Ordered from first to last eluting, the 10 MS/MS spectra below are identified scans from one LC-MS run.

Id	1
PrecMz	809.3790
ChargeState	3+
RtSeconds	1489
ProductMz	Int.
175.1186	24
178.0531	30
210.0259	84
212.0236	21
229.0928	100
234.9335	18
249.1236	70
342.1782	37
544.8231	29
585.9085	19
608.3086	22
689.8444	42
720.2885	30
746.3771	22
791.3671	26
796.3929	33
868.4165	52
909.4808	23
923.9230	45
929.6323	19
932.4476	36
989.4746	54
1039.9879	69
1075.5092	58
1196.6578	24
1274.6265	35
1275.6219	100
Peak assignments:
175.1186  y1
249.1236  a2
608.3086  y10(2+)
689.8444  y11(2+)
746.3771  y12(2+)
868.4165  y14(2+)
923.9230  y15-NH3(2+)
932.4476  y15(2+)
989.4746  y16(2+)
1039.9879  y17(2+)
1075.5092  y18(2+)
Candidates, best first:
1. EFATNQDELYEADRQEALQR (confidence 90%)
Calculated mass: 2425.1146 Da | Intensity explained: 44% | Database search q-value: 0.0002

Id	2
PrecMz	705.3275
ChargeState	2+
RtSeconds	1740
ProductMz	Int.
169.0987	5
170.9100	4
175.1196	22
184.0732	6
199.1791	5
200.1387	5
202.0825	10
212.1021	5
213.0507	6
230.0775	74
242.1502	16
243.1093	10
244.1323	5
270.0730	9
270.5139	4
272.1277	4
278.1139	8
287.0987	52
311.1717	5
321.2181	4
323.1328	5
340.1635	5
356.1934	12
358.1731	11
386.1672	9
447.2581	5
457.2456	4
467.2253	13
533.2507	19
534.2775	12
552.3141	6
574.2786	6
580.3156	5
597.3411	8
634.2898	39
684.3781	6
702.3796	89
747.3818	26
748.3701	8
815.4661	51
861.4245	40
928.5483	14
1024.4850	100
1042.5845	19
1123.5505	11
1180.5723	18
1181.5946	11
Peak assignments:
175.1196  y1
202.0825  a2
213.0507  b2-NH3
230.0775  b2
270.0730  b3-NH3
278.1139  int. YN
287.0987  b3
358.1731  a4
386.1672  b4
533.2507  y4
634.2898  y5
747.3818  y6
861.4245  y7
1024.4850  y8
1123.5505  y9
1180.5723  y10
Candidates, best first:
1. NDGVYNITGWDR (confidence 99%)
Calculated mass: 1408.6371 Da | Intensity explained: 56% | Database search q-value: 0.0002

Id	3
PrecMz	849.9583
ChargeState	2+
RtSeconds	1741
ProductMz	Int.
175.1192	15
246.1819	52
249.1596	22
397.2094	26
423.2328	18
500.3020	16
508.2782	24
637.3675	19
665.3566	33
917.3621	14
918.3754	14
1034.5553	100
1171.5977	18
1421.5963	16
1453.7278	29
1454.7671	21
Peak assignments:
246.1819  y2
397.2094  b4-H2O
423.2328  b8-H2O(2+)
508.2782  y4
637.3675  a6
665.3566  b6
1034.5553  y9
1171.5977  y10
1453.7278  b13
Candidates, best first:
1. LEATLHPTQTVFDVK (confidence 90%)
Calculated mass: 1697.8988 Da | Intensity explained: 73% | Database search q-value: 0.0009

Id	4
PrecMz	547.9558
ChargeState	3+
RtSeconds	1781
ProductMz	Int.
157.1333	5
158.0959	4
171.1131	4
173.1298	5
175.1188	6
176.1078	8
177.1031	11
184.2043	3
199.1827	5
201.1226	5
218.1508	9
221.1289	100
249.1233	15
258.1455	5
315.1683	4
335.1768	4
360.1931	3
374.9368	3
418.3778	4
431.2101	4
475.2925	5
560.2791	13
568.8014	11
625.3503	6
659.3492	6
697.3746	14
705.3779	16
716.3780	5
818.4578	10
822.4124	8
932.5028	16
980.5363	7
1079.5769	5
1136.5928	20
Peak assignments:
171.1131  int. GI
201.1226  y2-NH3
218.1508  y2
221.1289  a2
249.1233  b2
258.1455  int. EK
315.1683  int. SGIG
475.2925  y4
560.2791  y10-NH3(2+)
568.8014  y10(2+)
625.3503  y11(2+)
697.3746  y13(2+)
705.3779  y6
818.4578  y7
932.5028  y8
1079.5769  y9
1136.5928  y10
Candidates, best first:
1. TFSGIGFNLTEKEAK (confidence 99%)
Calculated mass: 1640.8410 Da | Intensity explained: 74% | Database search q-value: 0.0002

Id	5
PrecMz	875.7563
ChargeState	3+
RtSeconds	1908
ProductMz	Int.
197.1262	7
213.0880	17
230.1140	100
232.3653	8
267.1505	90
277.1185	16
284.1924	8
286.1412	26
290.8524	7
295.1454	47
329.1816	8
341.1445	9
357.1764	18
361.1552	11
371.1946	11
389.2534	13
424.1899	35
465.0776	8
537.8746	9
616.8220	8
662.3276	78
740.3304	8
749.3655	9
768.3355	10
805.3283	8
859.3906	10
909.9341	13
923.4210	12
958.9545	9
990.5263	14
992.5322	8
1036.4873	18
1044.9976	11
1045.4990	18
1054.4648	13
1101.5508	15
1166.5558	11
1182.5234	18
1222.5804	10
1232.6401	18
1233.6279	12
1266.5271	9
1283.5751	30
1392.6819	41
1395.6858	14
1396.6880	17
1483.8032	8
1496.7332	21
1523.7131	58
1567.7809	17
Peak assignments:
267.1505  a2
286.1412  int. IGD
295.1454  b2
389.2534  y3
424.1899  b3
616.8220  y11(2+)
958.9545  y17(2+)
990.5263  y9
1036.4873  y19-NH3(2+)
1044.9976  y19(2+)
1045.4990  y19(2+)+i
1101.5508  y20(2+)
1232.6401  y11
1395.6858  y12
1396.6880  y12+i
1496.7332  y13
1567.7809  y14
Candidates, best first:
1. FFEIGDVSYATYNQTDTNAVNKK (confidence 90%)
Calculated mass: 2624.2395 Da | Intensity explained: 39% | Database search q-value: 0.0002

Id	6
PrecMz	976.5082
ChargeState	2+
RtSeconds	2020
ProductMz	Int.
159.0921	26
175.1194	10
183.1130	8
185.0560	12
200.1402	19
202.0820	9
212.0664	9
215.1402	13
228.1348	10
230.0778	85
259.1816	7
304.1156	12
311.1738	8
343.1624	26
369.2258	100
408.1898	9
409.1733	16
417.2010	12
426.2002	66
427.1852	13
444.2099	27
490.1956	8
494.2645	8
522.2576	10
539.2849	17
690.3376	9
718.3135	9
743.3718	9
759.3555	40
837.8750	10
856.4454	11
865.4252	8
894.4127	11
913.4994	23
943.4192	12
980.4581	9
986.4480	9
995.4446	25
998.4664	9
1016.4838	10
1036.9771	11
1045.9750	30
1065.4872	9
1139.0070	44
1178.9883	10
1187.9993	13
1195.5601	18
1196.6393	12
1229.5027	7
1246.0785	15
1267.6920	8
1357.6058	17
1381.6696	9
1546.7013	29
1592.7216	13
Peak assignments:
175.1194  y1
200.1402  a2
228.1348  b2
369.2258  y3
856.4454  y7
1196.6393  y10
1267.6920  y11
Candidates, best first:
1. NIQTNNANIIC[+57.0215]IVDPPR (confidence 90%)
Calculated mass: 1950.9945 Da | Intensity explained: 17% | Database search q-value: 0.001

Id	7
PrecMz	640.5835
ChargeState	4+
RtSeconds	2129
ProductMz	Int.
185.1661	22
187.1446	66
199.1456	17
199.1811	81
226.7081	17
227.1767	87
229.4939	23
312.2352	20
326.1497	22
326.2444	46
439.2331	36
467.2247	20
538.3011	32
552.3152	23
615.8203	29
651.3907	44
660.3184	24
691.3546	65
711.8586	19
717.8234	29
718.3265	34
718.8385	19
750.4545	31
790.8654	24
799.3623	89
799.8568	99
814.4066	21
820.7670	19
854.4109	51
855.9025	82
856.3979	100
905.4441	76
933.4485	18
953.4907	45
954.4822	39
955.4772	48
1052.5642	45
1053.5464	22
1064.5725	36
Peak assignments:
326.1497  int. PGGN
326.2444  int. ILV
439.2331  int. PGGNI
467.2247  y8(2+)
538.3011  b6
552.3152  int. PGGNIL
615.8203  y22(4+)
651.3907  b7
660.3184  y11(2+)
717.8234  y12(2+)
718.3265  y12(2+)+i
750.4545  b8
799.3623  y13(2+)
799.8568  y13(2+)+i
820.7670  y22(3+)
855.9025  y14(2+)
856.3979  y14(2+)+i
905.4441  y15(2+)
933.4485  y8
Candidates, best first:
1. VPGGNILVVLYDEEKEQDRGNSK (confidence 90%)
Calculated mass: 2558.2976 Da | Intensity explained: 53% | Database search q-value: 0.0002

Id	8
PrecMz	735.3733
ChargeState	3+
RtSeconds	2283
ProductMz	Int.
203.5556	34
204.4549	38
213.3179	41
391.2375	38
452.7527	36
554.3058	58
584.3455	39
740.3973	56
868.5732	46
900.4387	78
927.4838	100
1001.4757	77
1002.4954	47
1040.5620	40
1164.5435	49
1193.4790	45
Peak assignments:
391.2375  y3
554.3058  y4
584.3455  b5
740.3973  y6
900.4387  y7
927.4838  b8
1001.4757  y8
1040.5620  b9
1164.5435  y9
Candidates, best first:
1. IKQDVVDELYTC[+57.0215]SVYMLK (confidence 90%)
Calculated mass: 2203.0905 Da | Intensity explained: 65% | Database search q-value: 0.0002

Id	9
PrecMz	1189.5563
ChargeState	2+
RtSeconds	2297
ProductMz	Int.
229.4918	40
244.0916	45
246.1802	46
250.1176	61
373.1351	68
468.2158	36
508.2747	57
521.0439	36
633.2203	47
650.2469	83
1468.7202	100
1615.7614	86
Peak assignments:
244.0916  int. DQ
246.1802  y2
250.1176  a2
373.1351  int. DQE
508.2747  y4
633.2203  b5-NH3
650.2469  b5
1468.7202  y12
1615.7614  y13
Candidates, best first:
1. NYDQELFYNENVNNIFDVK (confidence 90%)
Calculated mass: 2377.0863 Da | Intensity explained: 84% | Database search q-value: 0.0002

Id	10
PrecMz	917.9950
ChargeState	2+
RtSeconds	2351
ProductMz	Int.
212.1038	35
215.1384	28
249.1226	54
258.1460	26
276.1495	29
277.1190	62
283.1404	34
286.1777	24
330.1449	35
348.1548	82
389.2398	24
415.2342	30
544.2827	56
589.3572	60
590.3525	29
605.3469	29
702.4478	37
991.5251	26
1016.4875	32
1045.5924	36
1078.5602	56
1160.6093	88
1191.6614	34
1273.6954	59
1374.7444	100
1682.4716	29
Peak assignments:
215.1384  int. LT
249.1226  a2
258.1460  y2-H2O
277.1190  b2
286.1777  int. ALT
330.1449  b3-H2O
348.1548  b3
389.2398  y3
544.2827  b5-H2O
589.3572  y5
702.4478  y6
1045.5924  y9
1160.6093  y10
1273.6954  y11
1374.7444  y12
Candidates, best first:
1. EFALTLDSQQISLLEK (confidence 99%)
Calculated mass: 1833.9724 Da | Intensity explained: 68% | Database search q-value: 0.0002

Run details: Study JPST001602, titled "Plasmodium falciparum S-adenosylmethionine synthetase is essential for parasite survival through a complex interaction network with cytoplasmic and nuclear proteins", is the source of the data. Digestion: trypsin. Method used for fragmentation: HCD.